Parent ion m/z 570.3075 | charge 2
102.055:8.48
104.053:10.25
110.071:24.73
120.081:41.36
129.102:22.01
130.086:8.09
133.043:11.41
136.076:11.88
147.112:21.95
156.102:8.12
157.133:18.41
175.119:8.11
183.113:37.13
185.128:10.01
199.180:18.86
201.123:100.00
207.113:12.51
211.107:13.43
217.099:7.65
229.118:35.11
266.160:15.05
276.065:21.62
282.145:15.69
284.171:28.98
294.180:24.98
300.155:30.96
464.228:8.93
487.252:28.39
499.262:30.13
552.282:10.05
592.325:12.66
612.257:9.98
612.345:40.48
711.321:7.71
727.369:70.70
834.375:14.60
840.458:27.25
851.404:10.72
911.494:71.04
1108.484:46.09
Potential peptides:
- EVALDLSQHK	0.99
Modified residues: none
Molecular formula: C49H82N14O17
Precursor mass error: +1.9 ppm
Intensity explained: 62%
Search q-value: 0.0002
Neutral mass: 1138.600 Da
Order not fixed by the main ion series: E1-V2, S7-Q8
Marked peaks: a1 = 102.055, imm H = 110.071, y1-H2O = 129.102, y1-NH3 = 130.086, y1 = 147.112, int. AL-CO = 157.133, int. AL = 185.128, a2 = 201.123, b2-H2O = 211.107, b2 = 229.118, y2-H2O = 266.160, b3-H2O = 282.145, y2 = 284.171, b3 = 300.155, y4 = 499.262, y5 = 612.345, y6 = 727.369, y7 = 840.458, y8 = 911.494

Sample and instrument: Sample: Homo sapiens. Experimental condition: strain: peripheral blood mononuclear cells; material: whole cell lysate; extract: affinity pull-down on immobilised UNC0965 (biotinylated UNC0638). Proteolysis was carried out with trypsin. The instrument was Q Exactive. Charge deconvolution was applied to those fragments whose charge was readable.